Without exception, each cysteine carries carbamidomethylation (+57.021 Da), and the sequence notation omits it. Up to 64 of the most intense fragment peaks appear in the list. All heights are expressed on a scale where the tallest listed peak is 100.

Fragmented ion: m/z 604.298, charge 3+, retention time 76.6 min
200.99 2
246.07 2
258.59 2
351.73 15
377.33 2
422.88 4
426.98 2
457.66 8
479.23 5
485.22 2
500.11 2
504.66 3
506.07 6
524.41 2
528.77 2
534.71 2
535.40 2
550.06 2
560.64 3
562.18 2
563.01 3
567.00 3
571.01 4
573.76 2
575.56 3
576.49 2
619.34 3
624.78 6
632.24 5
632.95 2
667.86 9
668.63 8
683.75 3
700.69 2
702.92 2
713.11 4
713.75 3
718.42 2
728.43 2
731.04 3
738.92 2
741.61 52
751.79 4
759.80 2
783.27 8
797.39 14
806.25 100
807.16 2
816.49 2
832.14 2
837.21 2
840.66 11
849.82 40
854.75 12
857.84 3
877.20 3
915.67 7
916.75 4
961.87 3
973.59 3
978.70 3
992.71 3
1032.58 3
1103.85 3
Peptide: LSEFSSQAAEEEEKVK, secure
Cleavages seen: 6 of 15 | Precursor neutral mass: 1809.872 Da
Peak annotations: y12++ 667.86 | y13++ 741.61 | b14++ 783.27 | y14++ 806.25 | y15-H2O++ 840.66 | y15++ 849.82 | y9 1032.58

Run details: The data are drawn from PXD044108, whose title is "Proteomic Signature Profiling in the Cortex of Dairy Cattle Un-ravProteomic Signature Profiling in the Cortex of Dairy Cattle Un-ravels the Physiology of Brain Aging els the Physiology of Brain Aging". The analysed material came from Bos taurus. Sample details: material: brain cortex; health: healthy; treatment: adult (7-12 years). Digestion of the proteins employed trypsin. Setup: LTQ Orbitrap, CID. The fragment scans are low resolution (about ±0.5 m/z).